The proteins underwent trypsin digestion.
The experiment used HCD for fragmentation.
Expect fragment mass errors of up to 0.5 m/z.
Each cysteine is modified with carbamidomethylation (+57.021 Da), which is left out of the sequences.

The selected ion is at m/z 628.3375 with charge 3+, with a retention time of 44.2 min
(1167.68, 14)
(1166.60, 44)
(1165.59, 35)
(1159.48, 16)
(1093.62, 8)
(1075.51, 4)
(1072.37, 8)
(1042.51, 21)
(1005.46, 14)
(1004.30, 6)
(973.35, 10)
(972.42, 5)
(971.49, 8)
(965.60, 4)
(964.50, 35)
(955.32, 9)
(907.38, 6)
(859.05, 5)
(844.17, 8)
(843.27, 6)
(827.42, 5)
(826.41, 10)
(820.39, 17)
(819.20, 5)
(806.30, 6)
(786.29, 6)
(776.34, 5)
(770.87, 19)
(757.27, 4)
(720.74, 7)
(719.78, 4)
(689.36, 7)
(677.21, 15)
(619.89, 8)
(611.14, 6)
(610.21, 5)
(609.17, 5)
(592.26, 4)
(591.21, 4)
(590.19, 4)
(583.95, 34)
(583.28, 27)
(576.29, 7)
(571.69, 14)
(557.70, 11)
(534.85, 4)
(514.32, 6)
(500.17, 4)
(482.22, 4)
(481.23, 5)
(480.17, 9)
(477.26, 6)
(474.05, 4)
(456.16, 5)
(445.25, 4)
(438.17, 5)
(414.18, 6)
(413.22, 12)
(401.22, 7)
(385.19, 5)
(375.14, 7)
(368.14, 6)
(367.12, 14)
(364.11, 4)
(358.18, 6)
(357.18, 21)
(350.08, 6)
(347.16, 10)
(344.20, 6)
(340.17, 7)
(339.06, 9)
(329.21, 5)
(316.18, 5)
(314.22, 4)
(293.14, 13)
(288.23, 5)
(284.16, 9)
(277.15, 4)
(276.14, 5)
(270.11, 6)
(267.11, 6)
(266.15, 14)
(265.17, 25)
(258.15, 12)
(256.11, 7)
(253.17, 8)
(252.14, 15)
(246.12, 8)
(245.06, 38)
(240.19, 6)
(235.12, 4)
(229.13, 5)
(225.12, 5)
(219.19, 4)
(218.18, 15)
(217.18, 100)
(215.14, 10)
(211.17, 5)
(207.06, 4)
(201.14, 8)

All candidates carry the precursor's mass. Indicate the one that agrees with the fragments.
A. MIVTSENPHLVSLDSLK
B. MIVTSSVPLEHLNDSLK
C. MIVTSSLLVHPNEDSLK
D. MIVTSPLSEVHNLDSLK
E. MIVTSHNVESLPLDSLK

Option B. b and y ions matched in the spectrum: 10 for A, 16 for B, 11 for C, 12 for D and 8 for E.

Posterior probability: 0.99
Peak labels: 217.18 = a2, 245.06 = b2, 1165.59 = y10, 583.28 = y10 2+, 357.18 = y9 3+, 770.87 = y14 2+, 820.39 = y15 2+, 826.41 = y7, 347.16 = y3, 955.32 = y8, 689.36 = y6, 576.29 = y5, 344.20 = b3, 316.18 = a3, 329.21 = y3-H2O, 827.42 = y7 M+1, 534.85 = y9 2+